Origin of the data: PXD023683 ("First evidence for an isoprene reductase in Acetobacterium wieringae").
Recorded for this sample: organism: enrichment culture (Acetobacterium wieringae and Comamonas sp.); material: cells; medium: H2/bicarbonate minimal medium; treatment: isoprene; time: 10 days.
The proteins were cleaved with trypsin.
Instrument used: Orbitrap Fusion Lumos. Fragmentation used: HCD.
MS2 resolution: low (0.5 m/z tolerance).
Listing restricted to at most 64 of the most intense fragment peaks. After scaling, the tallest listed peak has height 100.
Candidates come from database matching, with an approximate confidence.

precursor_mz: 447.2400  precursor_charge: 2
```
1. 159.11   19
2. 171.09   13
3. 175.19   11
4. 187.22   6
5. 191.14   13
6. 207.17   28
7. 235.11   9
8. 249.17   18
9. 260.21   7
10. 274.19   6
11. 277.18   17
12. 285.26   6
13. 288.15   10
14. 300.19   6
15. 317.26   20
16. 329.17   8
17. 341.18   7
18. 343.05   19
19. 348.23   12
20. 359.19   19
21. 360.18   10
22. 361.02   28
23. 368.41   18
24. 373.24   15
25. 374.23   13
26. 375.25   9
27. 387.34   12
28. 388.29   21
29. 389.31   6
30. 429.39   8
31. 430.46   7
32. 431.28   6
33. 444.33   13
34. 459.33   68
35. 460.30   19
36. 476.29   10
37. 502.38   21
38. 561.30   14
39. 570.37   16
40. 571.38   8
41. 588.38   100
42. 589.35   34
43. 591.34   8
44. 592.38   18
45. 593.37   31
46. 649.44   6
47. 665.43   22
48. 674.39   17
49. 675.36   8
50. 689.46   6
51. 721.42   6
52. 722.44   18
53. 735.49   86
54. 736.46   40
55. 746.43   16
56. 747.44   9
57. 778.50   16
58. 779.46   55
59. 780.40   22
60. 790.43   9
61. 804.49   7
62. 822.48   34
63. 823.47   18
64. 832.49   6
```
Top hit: ASFEAAGIK, probability 0.99
Mods: none
Elemental formula: C40H64N10O13
Calculated mass: 892.4654 Da
Precursor mass error: +0.0 ppm
Cleavages seen: 7 of 8
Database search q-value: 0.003
Observed mass: 892.465 Da
Annotation: 159.11 b2+; 260.21 y2+; 288.15 b3-H2O+; 300.19 y3-NH3+; 317.26 y3+; 368.41 y7++; 388.29 y4+; 389.31 y4+ 13C; 459.33 y5+; 460.30 y5+ 13C; 570.37 y6-H2O+; 588.38 y6+; 589.35 y6+ 13C; 735.49 y7+; 736.46 y7+ 13C; 804.49 y8-H2O+; 822.48 y8+; 823.47 y8+ 13C